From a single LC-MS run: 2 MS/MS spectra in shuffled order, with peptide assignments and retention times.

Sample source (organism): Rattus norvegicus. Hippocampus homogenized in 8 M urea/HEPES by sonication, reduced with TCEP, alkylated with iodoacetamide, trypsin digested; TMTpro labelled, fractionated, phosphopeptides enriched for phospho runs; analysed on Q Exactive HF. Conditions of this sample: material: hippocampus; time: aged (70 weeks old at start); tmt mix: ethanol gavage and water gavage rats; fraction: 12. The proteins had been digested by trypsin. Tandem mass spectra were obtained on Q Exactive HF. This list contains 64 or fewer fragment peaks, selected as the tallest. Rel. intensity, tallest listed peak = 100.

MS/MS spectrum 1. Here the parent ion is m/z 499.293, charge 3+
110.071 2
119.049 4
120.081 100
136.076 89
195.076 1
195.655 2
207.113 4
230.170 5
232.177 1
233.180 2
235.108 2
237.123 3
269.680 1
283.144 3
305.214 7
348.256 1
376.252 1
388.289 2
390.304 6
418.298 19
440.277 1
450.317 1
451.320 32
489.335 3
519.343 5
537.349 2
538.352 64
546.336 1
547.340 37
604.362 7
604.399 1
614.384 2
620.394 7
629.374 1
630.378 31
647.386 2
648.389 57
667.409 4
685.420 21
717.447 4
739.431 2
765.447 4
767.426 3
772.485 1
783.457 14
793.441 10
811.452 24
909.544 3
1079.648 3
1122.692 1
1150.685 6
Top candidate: (tmtpro)-IETYFSK(tmtpro)
Estimated confidence: near certain, 99%
Ions assigned: 451.320: y1, 538.352: y2, 269.680: y2²⁺, 685.420: y3, 418.298: b1, 547.340: b2, 648.389: b3, 811.452: b4, 667.409: y3-H2O, 630.378: b3-H2O, 793.441: b4-H2O, 390.304: a1, 519.343: a2, 620.394: a3, 783.457: a4, 207.113: int(FS-CO), 235.108: int(FS), 120.081: imm. F, 136.076: imm. Y, 305.214: intact tag
Recorded at 69.6 min

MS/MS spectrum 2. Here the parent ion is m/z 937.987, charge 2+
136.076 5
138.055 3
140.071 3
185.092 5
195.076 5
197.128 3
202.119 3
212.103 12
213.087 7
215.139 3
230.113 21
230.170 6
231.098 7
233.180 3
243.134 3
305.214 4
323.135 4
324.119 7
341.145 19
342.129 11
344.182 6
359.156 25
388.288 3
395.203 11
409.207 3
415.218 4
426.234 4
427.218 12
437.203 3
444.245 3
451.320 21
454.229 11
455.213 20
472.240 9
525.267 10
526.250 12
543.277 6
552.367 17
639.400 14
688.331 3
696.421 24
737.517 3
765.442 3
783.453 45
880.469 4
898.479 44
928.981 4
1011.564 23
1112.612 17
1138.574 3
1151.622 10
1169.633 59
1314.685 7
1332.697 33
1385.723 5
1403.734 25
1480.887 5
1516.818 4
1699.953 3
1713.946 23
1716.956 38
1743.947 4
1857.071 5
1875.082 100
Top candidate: QTEIAYGTLDSGSTK(tmtpro)
Estimated confidence: near certain, 99%
Ions assigned: 451.320: y1, 552.367: y2, 639.400: y3, 696.421: y4, 783.453: y5, 898.479: y6, 1011.564: y7, 1112.612: y8, 1169.633: y9, 1332.697: y10, 1403.734: y11, 1516.818: y12, 230.113: b2, 359.156: b3, 472.240: b4, 543.277: b5, 765.442: y5-H2O, 880.469: y6-H2O, 1151.622: y9-H2O, 1314.685: y10-H2O, 1385.723: y11-H2O, 212.103: b2-H2O, 213.087: b2-NH3, 341.145: b3-H2O, 342.129: b3-NH3, 454.229: b4-H2O, 455.213: b4-NH3, 525.267: b5-H2O, 526.250: b5-NH3, 688.331: b6-H2O, 202.119: a2, 444.245: a4, 928.981: precursor-H2O²⁺, 197.128: int(TL-H2O), 215.139: int(TL), 231.098: int(TE), 243.134: int(EI), 344.182: int(TEI), 415.218: int(TEIA), 136.076: imm. Y, 305.214: intact tag
Recorded at 49.4 min